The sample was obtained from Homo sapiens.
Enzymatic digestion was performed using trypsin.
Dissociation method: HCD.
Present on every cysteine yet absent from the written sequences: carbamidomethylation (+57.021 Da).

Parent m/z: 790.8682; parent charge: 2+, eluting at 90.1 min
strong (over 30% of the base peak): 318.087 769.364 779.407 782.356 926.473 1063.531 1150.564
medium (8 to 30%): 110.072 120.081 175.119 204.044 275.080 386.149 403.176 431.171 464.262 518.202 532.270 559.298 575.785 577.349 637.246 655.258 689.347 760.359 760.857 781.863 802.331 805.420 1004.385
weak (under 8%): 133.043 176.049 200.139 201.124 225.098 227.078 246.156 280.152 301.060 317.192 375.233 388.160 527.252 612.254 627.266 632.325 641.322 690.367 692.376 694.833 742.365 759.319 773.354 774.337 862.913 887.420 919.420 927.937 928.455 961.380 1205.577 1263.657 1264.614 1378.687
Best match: (+43.01)-CNISHFSDIFAAR, 0.99
Modified residues: carbamylation on the N-terminus
Elemental formula: C68H101N21O21S
Theoretical neutral mass: 1579.7202 Da
Matched intensity: 70%
Bond coverage: 12 of 12
Protein match: Arginine-glutamic acid dipeptide repeats protein (RERE, Q9P2R6)
Position in protein: 245-257
Species: Homo sapiens
Observed mass: 1579.722 Da
Ions assigned:
y10 1150.564
b2 318.087
y8 926.473
prec-NH3^2+ 782.356
y9 1063.531
y7 779.407
y5 577.349
y9^2+ 532.270
b1 204.044
y10^2+ 575.785
b3 431.171
y1 175.119
y12^2+ 689.347
Imm-F 120.081
a3 403.176
Imm-H 110.072
b5-H2O 637.246
y4 464.262
prec-H2O^2+ 781.863
b8 1004.385
b5 655.258
b6 802.331
b4 518.202
a1 176.049
y11^2+ 632.325
y11 1263.657
b2-NH3 301.060
y2 246.156
y3 317.192
y6 692.376
a6 774.337
a5 627.266
SH internal 225.098
Imm-C(cam) 133.043
IS internal 201.124